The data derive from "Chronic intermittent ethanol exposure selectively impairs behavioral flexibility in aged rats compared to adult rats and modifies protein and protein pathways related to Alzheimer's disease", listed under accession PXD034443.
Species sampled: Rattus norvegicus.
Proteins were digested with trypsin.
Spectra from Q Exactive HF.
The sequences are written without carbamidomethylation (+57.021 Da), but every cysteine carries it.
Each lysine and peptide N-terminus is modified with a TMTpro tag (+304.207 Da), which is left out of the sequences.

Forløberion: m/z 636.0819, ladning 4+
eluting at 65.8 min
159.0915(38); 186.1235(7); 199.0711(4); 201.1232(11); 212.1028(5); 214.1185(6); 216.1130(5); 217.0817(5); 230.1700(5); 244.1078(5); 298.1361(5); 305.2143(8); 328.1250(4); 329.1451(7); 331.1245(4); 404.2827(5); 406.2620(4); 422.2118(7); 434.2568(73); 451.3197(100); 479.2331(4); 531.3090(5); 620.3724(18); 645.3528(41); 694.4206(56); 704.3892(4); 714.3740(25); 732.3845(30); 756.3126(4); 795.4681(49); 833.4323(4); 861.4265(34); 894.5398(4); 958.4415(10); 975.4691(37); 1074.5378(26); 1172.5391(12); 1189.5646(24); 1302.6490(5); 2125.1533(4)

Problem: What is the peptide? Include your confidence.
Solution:
1. EPNSENVDISSGGGVTGWK: 99%

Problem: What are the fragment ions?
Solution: 159.0915 (W immonium) | 186.1235 (int(NV-CO)) | 199.0711 (int(SE-H2O)) | 201.1232 (int(IS)) | 212.1028 (int(PN)) | 214.1185 (int(NV)) | 216.1130 (int(GW-CO)) | 217.0817 (int(SE)) | 244.1078 (int(GW)) | 305.2143 (cleaved tag) | 329.1451 (int(NVD)) | 331.1245 (int(NSE)) | 406.2620 (a1) | 434.2568 (b1) | 451.3197 (y1) | 531.3090 (b2) | 620.3724 (y2-NH3) | 645.3528 (b3) | 694.4206 (y3) | 704.3892 (a4) | 714.3740 (b4-H2O) | 732.3845 (b4) | 795.4681 (y4) | 833.4323 (a5) | 861.4265 (b5) | 894.5398 (y5) | 958.4415 (b6-NH3) | 975.4691 (b6) | 1074.5378 (b7) | 1172.5391 (b8-NH3) | 1189.5646 (b8) | 1302.6490 (b9)

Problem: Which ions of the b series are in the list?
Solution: b1, b2, b3, b4, b5, b6, b7, b8 and b9.

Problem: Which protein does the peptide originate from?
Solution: Ras-related protein Rab-10 (Rab10, P35281), residues 178 to 196; it is shared, with other genes numbering 1.